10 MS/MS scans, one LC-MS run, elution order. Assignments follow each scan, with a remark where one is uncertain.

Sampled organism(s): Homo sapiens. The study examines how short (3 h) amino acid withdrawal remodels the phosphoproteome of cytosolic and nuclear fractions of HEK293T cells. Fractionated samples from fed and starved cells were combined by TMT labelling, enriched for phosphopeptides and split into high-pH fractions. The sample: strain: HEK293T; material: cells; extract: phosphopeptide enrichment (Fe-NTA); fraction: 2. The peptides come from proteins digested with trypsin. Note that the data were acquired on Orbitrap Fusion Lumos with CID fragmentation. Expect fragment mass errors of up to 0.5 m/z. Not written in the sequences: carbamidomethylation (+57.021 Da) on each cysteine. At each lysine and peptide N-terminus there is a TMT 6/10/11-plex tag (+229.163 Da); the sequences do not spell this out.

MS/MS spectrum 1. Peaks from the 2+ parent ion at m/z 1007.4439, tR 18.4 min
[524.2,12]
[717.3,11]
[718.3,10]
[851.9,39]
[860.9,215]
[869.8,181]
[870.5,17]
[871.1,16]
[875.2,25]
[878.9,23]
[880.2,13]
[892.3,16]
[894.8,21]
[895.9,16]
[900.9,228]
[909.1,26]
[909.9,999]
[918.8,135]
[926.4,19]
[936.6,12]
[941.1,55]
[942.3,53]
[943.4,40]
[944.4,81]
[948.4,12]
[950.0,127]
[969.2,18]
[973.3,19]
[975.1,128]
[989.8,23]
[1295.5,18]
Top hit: S[Phospho]RS[Phospho]PSS[Phospho]PELNNK [0.25]; alternatively SRS[Phospho]PS[Phospho]S[Phospho]PELNNK [0.25]; alternatively S[Phospho]RSPS[Phospho]S[Phospho]PELNNK [0.05]
Measured neutral mass: 2012.873 Da
Labelled peaks, assuming the first:
973.3 → b6-H3PO4+

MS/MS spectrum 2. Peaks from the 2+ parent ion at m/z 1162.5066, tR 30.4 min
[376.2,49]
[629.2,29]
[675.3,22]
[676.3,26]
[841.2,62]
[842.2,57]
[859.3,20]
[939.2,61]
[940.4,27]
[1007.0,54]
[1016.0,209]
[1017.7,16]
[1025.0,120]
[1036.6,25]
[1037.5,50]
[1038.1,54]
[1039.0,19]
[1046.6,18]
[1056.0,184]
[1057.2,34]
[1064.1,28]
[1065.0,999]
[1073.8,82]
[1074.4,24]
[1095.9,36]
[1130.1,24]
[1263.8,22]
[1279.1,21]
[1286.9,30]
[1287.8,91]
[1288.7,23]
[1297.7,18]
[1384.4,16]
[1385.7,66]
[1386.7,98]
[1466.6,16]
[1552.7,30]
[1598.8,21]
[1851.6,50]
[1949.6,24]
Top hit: S[Phospho]YS[Phospho]PDGKES[Phospho]PSDK [0.60]; alternatively SY[Phospho]S[Phospho]PDGKES[Phospho]PSDK [0.20]
Measured neutral mass: 2322.999 Da
Labelled peaks, assuming the first:
376.2 → y1+
675.3 → y4+
1385.7 → y8+
939.2 → b5+
1287.8 → y8-H3PO4+
629.2 → b3-H3PO4+
841.2 → b5-H3PO4+
1384.4 → b8-H3PO4+
1288.7 → y8-H3PO4+ iso1

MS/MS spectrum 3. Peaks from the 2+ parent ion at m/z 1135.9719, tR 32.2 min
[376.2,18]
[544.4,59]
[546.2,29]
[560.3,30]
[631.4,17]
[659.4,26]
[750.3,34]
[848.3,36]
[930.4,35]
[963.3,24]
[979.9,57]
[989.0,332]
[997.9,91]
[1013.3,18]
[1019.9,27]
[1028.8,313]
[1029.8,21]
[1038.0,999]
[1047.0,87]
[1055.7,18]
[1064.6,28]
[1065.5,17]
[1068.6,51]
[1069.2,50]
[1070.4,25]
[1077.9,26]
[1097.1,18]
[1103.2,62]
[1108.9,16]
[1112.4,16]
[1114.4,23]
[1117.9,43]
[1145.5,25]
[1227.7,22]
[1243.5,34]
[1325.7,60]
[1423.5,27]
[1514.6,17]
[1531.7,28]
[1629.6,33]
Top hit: GSGDIS[Phospho]SDS[Phospho]IDHS[Phospho]PAK [0.60]; alternatively GSGDISS[Phospho]DS[Phospho]IDHS[Phospho]PAK [0.35]
Measured neutral mass: 2269.929 Da
Labelled peaks, assuming the first:
376.2 → y1+
544.4 → y3+
848.3 → y5+
963.3 → y6+
1243.5 → y8+
546.2 → b4+
659.4 → b5+
1423.5 → b11+
750.3 → y5-H3PO4+
1145.5 → y8-H3PO4+
1514.6 → y11-H3PO4+
930.4 → b8-H3PO4+
1325.7 → b11-H3PO4+
1629.6 → b13-H3PO4+

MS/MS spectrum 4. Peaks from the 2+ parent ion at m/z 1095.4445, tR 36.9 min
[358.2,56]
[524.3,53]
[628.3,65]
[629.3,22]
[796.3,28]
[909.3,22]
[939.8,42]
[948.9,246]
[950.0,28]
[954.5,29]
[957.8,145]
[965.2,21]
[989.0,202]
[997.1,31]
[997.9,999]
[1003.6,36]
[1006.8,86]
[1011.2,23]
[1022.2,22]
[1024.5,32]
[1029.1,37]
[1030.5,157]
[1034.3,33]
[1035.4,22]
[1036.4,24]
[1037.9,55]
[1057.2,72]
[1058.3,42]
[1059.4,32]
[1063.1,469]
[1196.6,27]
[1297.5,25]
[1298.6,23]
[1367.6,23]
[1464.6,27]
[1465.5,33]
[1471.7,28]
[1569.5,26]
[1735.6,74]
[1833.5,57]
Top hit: QPS[Phospho]PSHDGS[Phospho]LS[Phospho]PLQDR [0.45]; alternatively QPS[Phospho]PS[Phospho]HDGSLS[Phospho]PLQDR [0.40]
Measured neutral mass: 2188.874 Da
Labelled peaks, assuming the first:
628.3 → y5+
1471.7 → y12+
1735.6 → y14+
358.2 → b1+
1034.3 → y9-H3PO4+
524.3 → b3-H3PO4+
1297.5 → b10-H3PO4+
1464.6 → b11-H3PO4+
1030.5 → a7+
629.3 → y5+ iso1
1035.4 → y9-H3PO4+ iso1
1298.6 → b10-H3PO4+ iso1

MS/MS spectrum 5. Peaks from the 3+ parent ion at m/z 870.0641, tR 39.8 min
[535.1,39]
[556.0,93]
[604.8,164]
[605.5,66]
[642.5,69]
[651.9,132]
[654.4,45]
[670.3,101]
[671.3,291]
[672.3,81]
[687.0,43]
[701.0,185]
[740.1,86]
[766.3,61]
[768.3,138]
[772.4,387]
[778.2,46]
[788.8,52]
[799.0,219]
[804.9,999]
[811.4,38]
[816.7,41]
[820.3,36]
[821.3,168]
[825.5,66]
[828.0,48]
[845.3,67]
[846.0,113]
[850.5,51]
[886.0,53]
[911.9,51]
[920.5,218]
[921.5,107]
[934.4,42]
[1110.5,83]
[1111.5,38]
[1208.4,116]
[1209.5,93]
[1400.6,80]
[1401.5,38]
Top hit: RS[Phospho]SQPS[Phospho]PTAVPASDS[Phospho]PPTK [0.40]; alternatively RSS[Phospho]QPS[Phospho]PTAVPASDS[Phospho]PPTK [0.25]; alternatively RSSQPS[Phospho]PT[Phospho]AVPASDS[Phospho]PPTK [0.10]; alternatively RS[Phospho]S[Phospho]QPSPTAVPASDS[Phospho]PPTK [0.05]
Measured neutral mass: 2607.170 Da
Labelled peaks, assuming the first:
671.3 → y4+
1208.4 → y9+
604.8 → y9++
788.8 → y13++
768.3 → b4+
1400.6 → b10+
701.0 → b10++
886.0 → b14++
820.3 → y5-H2O+
821.3 → y5-NH3+
1110.5 → y9-H3PO4+
605.5 → y10-H3PO4++
911.9 → y15-H2O++
535.1 → b2-H2O+
670.3 → b4-H3PO4+
934.4 → b6-H3PO4+
651.9 → b10-H3PO4++
920.5 → b15-H3PO4++
672.3 → y4+ iso1
1209.5 → y9+ iso1
1401.5 → b10+ iso1

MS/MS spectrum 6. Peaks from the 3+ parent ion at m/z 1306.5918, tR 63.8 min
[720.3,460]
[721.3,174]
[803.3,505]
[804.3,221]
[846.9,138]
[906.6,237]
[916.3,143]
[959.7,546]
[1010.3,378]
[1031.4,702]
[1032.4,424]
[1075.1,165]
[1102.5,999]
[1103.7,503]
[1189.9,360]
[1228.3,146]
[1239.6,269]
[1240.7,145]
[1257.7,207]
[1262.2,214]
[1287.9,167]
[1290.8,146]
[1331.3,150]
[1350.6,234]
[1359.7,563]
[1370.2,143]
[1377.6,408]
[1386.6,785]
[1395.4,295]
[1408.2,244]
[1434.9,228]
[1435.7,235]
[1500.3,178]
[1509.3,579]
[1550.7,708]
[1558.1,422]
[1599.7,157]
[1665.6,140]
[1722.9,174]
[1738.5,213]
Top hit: DELTDLDQS[Phospho]NVTEETPEGEEHHPVADTENK via the M+1 peak [0.35]; alternatively DELTDLDQS[Phospho]N[Deamidated]VTEETPEGEEHHPVADTENK [0.25]; alternatively DELTDLDQS[Phospho]NVTEETPEGEEHHPVADTEN[Deamidated]K [0.15]; alternatively DELTDLDQSNVTEET[Phospho]PEGEEHHPVADTENK via the M+1 peak [0.05]
Measured neutral mass: 3916.754 Da (M+1 peak)
Labelled peaks, assuming the first:
720.3 → y4+
1102.5 → y8+
1239.6 → y9+
959.7 → y15++
1010.3 → y16++
1189.9 → y19++
1558.1 → y25++
803.3 → b5+
916.3 → b6+
1031.4 → b7+
1408.2 → b22++
1262.2 → b20-H2O++
1290.8 → b21-H3PO4++
906.6 → y6+ or b22-H3PO4+++
1665.6 → y27++ or b28-H3PO4++
721.3 → y4+ iso1
804.3 → b5+ iso1
1032.4 → b7+ iso1
1103.7 → y8+ iso1
1240.7 → y9+ iso1

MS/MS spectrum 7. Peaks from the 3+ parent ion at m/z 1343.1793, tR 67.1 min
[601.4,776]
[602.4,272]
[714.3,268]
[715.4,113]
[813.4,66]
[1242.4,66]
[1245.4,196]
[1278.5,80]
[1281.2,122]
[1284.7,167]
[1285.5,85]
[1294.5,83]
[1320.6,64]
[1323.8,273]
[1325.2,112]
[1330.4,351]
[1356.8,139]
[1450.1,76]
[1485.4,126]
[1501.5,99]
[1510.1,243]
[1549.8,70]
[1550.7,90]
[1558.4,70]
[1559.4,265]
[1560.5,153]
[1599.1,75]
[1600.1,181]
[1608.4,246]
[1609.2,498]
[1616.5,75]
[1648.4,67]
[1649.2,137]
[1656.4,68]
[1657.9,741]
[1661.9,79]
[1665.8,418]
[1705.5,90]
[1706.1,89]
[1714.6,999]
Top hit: EVEEDS[Phospho]EDEEM[Oxidation]SEDEEDDS[Phospho]S[Phospho]GEEVVIPQK [0.25]; alternatively EVEEDS[Phospho]EDEEM[Oxidation]S[Phospho]EDEEDDSS[Phospho]GEEVVIPQK [0.25]; alternatively EVEEDS[Phospho]EDEEM[Oxidation]S[Phospho]EDEEDDS[Phospho]SGEEVVIPQK [0.20]; alternatively EVEEDSEDEEM[Oxidation]S[Phospho]EDEEDDS[Phospho]S[Phospho]GEEVVIPQK [0.10]
Measured neutral mass: 4026.516 Da
Labelled peaks, assuming the first:
601.4 → y3+
714.3 → y4+
1242.4 → b8+
1558.4 → b23++
1657.9 → b25++
1559.4 → b24-H3PO4++
1485.4 → b22-H2O++ or b22-NH3++
1608.4 → b24++ or b25-H3PO4++
1705.5 → b26-H2O++ or b26-NH3++
602.4 → y3+ iso1
715.4 → y4+ iso1

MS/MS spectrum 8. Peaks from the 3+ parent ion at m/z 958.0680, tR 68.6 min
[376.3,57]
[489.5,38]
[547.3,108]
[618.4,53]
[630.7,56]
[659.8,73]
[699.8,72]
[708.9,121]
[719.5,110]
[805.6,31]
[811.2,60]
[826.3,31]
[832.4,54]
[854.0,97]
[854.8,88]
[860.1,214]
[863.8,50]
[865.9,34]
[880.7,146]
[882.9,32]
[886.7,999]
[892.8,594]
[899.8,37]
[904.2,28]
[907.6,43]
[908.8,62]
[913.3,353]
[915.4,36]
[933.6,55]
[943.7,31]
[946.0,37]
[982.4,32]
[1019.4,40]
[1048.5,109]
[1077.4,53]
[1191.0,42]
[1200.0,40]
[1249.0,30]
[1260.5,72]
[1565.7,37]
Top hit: DTYSDRS[Phospho]GS[Phospho]SS[Phospho]PDSEITELK [0.55]; alternatively DTYSDRS[Phospho]GSS[Phospho]S[Phospho]PDSEITELK [0.25]; alternatively DTYSDRS[Phospho]GS[Phospho]S[Phospho]SPDSEITELK [0.05]; alternatively DTYSDRSGS[Phospho]S[Phospho]S[Phospho]PDSEITELK [0.05]
Measured neutral mass: 2871.182 Da
Labelled peaks, assuming the first:
376.3 → y1+
618.4 → y3+
719.5 → y4+
832.4 → y5+
1048.5 → y7+
811.2 → b5+
913.3 → b13++
1077.4 → b16++
1249.0 → b19++
708.9 → y11-H3PO4++
982.4 → y15-H3PO4++
547.3 → b8-H3PO4++
863.8 → b13-H3PO4++
907.6 → b14-H3PO4++
1200.0 → b19-H3PO4++

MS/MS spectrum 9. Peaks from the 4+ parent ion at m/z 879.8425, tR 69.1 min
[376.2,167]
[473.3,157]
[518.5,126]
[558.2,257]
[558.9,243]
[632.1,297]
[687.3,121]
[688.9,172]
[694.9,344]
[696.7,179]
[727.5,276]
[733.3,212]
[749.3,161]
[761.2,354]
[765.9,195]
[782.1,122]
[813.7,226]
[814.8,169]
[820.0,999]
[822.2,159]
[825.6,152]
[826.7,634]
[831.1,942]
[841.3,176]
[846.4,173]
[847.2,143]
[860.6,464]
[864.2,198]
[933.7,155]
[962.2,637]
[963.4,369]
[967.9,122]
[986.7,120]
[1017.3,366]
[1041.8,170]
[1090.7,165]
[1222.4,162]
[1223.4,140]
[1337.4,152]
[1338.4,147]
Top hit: DGDS[Phospho]YDPYDFS[Phospho]DTEEEM[Oxidation]PQVHT[Phospho]PK [0.65]; alternatively DGDS[Phospho]YDPYDFSDT[Phospho]EEEM[Oxidation]PQVHT[Phospho]PK [0.25]
Measured neutral mass: 3515.341 Da
Labelled peaks, assuming the first:
376.2 → y1+
473.3 → y2+
558.2 → y7++
632.1 → y8++
696.7 → y9++
761.2 → y10++
825.6 → y11++
933.7 → y13++
1017.3 → y14++
1090.7 → y15++
727.5 → y15+++
765.9 → y16+++
962.2 → b6+
1222.4 → b8+
1337.4 → b9+
967.9 → y14-H3PO4++
694.9 → y15-H3PO4+++
749.3 → b5-H3PO4+
864.2 → b6-H3PO4+
820.0 → y17+++ or y18-H3PO4+++
963.4 → b6+ iso1
1223.4 → b8+ iso1
1338.4 → b9+ iso1

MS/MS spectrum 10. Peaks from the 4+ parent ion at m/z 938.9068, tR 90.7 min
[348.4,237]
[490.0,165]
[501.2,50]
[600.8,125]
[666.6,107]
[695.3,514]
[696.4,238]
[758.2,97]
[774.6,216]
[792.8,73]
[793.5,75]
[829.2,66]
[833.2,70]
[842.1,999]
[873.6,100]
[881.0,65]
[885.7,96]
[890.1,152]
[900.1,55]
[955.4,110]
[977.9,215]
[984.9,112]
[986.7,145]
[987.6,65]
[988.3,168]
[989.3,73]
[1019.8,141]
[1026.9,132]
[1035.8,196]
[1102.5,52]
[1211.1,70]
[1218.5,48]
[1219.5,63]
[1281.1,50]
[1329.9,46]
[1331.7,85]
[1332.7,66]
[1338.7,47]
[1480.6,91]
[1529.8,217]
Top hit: DPDSNPYSLLDTS[Phospho]EPEPPVDS[Phospho]EPGEPPPASAR via the M+1 peak [0.60]; alternatively DPDSNPYSLLDT[Phospho]SEPEPPVDS[Phospho]EPGEPPPASAR via the M+1 peak [0.20]
Measured neutral mass: 3751.598 Da (M+1 peak)
Labelled peaks, assuming the first:
501.2 → y5+
695.3 → y7+
348.4 → y7++
490.0 → y10++
842.1 → y16++
1019.8 → y19++
1211.1 → y22++
758.2 → b5+
1331.7 → b10+
666.6 → b10++
774.6 → b12++
1035.8 → b16++
792.8 → y16-H3PO4++
873.6 → b14-H3PO4++
986.7 → b16-H3PO4++
1338.7 → b22-H3PO4++
1480.6 → b25-H3PO4++
1026.9 → b16-H2O++ or b16-NH3++
696.4 → y7+ iso1
1332.7 → b10+ iso1